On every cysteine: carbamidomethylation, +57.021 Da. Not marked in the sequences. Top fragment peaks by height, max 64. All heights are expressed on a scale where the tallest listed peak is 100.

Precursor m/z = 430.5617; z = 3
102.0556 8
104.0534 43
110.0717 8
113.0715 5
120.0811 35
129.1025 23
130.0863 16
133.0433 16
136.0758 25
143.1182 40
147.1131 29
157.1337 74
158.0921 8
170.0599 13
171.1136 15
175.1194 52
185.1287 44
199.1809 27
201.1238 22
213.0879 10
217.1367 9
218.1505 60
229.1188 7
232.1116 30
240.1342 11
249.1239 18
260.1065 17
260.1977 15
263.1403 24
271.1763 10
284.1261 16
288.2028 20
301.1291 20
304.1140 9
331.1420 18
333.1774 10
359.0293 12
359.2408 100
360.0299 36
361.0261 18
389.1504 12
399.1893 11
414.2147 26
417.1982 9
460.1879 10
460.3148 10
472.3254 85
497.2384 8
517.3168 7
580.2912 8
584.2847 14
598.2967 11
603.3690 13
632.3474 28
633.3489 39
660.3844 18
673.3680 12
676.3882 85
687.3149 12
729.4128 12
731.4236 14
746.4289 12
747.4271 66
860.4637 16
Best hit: AVCVEAGMIALR
Probability: 85%
Other contenders: AVCVEAGMLALR (15%)
Leucine and isoleucine cannot be told apart here.
PTMs: only the fixed ones
Bonds covered: 10 of 11
Neutral mass: 1288.663 Da
Explained peaks under the best match:
102.0556 8 imm(E)
104.0534 43 imm(M)
110.0717 8 ?
113.0715 5 ?
120.0811 35 ?
129.1025 23 ?
130.0863 16 ?
133.0433 16 imm(C(cam))
136.0758 25 ?
143.1182 40 a2
147.1131 29 ?
157.1337 74 ?
158.0921 8 y1-NH3
170.0599 13 ?
171.1136 15 b2
175.1194 52 y1
185.1287 44 ?
199.1809 27 ?
201.1238 22 ?
213.0879 10 ?
217.1367 9 ?
218.1505 60 ?
229.1188 7 ?
232.1116 30 ?
240.1342 11 ?
249.1239 18 ?
260.1065 17 AGM internal
260.1977 15 ?
263.1403 24 ?
271.1763 10 y2-NH3
284.1261 16 ?
288.2028 20 y2
301.1291 20 ?
304.1140 9 ?
331.1420 18 b3
333.1774 10 ?
359.0293 12 ?
359.2408 100 y3
360.0299 36 ?
361.0261 18 ?
389.1504 12 CVE internal
399.1893 11 ?
414.2147 26 ?
417.1982 9 ?
460.1879 10 CVEA internal
460.3148 10 ?
472.3254 85 y4
497.2384 8 ?
517.3168 7 ?
580.2912 8 ?
584.2847 14 ?
598.2967 11 ?
603.3690 13 y5
632.3474 28 ?
633.3489 39 ?
660.3844 18 y6
673.3680 12 ?
676.3882 85 ?
687.3149 12 b7
729.4128 12 ?
731.4236 14 y7
746.4289 12 ?
747.4271 66 ?
860.4637 16 y8

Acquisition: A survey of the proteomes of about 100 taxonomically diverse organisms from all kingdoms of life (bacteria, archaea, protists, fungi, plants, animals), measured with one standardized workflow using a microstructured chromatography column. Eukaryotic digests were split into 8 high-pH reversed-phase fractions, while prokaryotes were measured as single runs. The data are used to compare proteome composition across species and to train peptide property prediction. Conditions of this sample: organism: Gallus gallus; fraction: high-pH fraction 7. The protease used was trypsin. The mass spectrometer used was Q Exactive, with HCD as the fragmentation method.